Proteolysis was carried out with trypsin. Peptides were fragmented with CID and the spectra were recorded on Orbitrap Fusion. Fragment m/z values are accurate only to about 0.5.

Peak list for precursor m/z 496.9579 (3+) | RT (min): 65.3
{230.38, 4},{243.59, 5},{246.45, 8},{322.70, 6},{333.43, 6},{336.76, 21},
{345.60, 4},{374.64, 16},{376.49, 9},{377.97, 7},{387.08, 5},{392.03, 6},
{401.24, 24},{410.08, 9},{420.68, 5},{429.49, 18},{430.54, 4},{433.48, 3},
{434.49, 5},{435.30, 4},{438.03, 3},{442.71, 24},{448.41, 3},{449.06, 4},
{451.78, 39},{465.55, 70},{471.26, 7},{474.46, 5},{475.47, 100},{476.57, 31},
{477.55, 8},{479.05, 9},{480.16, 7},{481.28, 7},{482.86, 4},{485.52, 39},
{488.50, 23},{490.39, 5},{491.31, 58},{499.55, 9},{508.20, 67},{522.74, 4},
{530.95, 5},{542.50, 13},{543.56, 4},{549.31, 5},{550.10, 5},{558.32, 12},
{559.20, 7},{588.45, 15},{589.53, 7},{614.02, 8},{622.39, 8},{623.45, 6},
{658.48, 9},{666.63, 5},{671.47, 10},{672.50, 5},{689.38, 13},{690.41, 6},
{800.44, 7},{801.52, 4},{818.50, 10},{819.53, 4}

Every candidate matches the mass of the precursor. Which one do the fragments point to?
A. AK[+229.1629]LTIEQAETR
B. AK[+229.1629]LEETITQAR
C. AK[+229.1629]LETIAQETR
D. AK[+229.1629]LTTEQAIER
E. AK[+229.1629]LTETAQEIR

Candidate B, AK[+229.1629]LEETITQAR.

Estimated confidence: 99%
Peak labels:
475.47 → y4
588.45 → y5
689.38 → y6
818.50 → y7
410.08 → y7²⁺
474.46 → y8²⁺
530.95 → y9²⁺
429.49 → b2
542.50 → b3
671.47 → b4
508.20 → b7²⁺
558.32 → b8²⁺
622.39 → b9²⁺
465.55 → y8-H2O²⁺
491.31 → precursor-H2O³⁺
430.54 → b2 13C
476.57 → y4 13C
543.56 → b3 13C
589.53 → y5 13C
672.50 → b4 13C
690.41 → y6 13C
819.53 → y7 13C